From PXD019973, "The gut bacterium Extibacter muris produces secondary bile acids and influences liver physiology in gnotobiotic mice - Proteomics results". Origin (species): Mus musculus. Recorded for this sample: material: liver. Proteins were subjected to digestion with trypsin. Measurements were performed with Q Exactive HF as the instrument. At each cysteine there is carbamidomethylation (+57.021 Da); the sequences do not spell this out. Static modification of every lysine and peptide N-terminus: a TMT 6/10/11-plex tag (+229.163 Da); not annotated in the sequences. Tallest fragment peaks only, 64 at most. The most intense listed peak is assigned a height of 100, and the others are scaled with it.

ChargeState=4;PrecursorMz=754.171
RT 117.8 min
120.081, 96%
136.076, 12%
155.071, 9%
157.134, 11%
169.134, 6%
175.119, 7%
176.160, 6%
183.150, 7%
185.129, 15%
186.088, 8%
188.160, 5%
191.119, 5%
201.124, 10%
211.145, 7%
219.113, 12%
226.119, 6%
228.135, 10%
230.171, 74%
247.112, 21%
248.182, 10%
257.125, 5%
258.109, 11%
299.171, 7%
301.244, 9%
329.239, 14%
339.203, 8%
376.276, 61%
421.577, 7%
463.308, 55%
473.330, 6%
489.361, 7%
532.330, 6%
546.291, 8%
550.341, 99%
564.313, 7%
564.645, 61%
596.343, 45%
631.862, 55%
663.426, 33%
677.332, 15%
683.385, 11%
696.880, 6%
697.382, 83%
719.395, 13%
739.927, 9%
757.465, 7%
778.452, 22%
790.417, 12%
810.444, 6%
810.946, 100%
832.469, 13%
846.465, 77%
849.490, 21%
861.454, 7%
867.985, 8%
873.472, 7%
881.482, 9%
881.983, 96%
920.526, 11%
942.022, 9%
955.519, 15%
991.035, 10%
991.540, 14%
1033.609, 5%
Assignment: VFQDKDAMLNAAFALAADISSK [firm]
Mods: only the fixed ones; Theoretical neutral mass: 3012.6563 Da; Intensity explained: 79%; Organism: Mus musculus; Observed mass: 3012.655 Da; Order taken from the database: F2-D4, K5-D6, L9-N10
Interpreted peaks:
- immonium F, 120.081
- int(AL-CO), 157.134
- int(AL), 185.129
- int(NA), 186.088
- int(AF-CO), 191.119
- int(IS), 201.124
- int(AF), 219.113
- int(LN), 228.135
- whole tag, 230.171
- int(NAA), 257.125
- int(AAD), 258.109
- int(LNA), 299.171
- a1+, 301.244
- b1+, 329.239
- y1+, 376.276
- y2+, 463.308
- y3-H2O+, 532.330
- y3+, 550.341
- b6++, 596.343
- b7++, 631.862
- y4+, 663.426
- b8++, 697.382
- b4+, 719.395
- y5+, 778.452
- b10++, 810.946
- y6-NH3+, 832.469
- b11++, 846.465
- y6+, 849.490
- b12-NH3++, 873.472
- b12++, 881.983
- y7+, 920.526
- b13++, 955.519
- b14++, 991.035
- b14++ M+1, 991.540
- y8+, 1033.609